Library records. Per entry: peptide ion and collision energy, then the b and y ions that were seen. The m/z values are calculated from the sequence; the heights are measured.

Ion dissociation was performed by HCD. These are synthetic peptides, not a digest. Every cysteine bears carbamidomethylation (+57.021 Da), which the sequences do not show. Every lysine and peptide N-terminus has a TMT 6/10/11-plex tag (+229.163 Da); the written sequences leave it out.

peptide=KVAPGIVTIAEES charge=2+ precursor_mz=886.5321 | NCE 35
106.050	3	y1
235.092	3	y2
512.850	53	b6^2
562.384	71	b7^2
587.428	9	b1
612.908	100	b8^2
669.450	10	b9^2
686.497	8	b2
704.968	12	b10^2
757.534	16	b3
769.490	4	b11^2
911.608	3	b5
1024.692	8	b6
1123.760	5	b7
1224.808	4	b8

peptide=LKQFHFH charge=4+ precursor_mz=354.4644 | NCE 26
156.077	31	y1
220.606	11	y3^2
294.140	4	y4^2
303.145	28	y2
343.254	9	b1
350.760	100	b2^2
371.571	2	b5^3
414.789	57	b3^2
440.204	15	y3
488.323	25	b4^2
556.853	3	b5^2
587.273	6	y4

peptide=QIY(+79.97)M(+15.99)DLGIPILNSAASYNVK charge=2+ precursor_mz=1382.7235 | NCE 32
358.229	38	b1
376.276	71	y1
471.313	29	b2
475.344	18	y2
589.387	28	y3
714.343	12	b3
752.450	21	y4
839.482	28	y5
910.520	25	y6
976.405	35	b5
981.557	10	y7
1068.589	19	y8
1089.489	13	b6
1146.510	14	b7
1182.632	19	y9
1259.594	74	b8
1295.716	18	y10
1469.731	12	b10
1505.853	100	y12
1618.937	8	y13
1675.958	11	y14
1789.042	10	y15

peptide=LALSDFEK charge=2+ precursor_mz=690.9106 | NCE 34
343.254	100	b1
376.276	64	y1
414.291	85	b2
505.318	14	y2
527.375	43	b3
614.407	13	b4
652.387	65	y3
729.434	50	b5
767.414	10	y4
854.446	26	y5
876.503	5	b6
967.530	16	y6
1005.545	11	b7
1038.567	28	y7

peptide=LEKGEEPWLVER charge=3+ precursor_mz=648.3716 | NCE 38
175.119	73	y1
304.162	6	y2
343.254	17	b1
400.227	3	y6^2
403.230	7	y3
415.281	11	b3^2
443.792	6	b4^2
472.297	15	b2
508.313	40	b5^2
516.314	10	y4
572.834	100	b6^2
621.361	37	b7^2
702.393	5	y5
714.400	96	b8^2
736.409	24	y10^2
770.942	61	b9^2
799.446	61	y6
800.930	29	y11^2
820.477	23	b10^2
884.998	26	b11^2
928.489	14	y7
1057.531	3	y8
1114.553	12	y9
1144.661	7	b6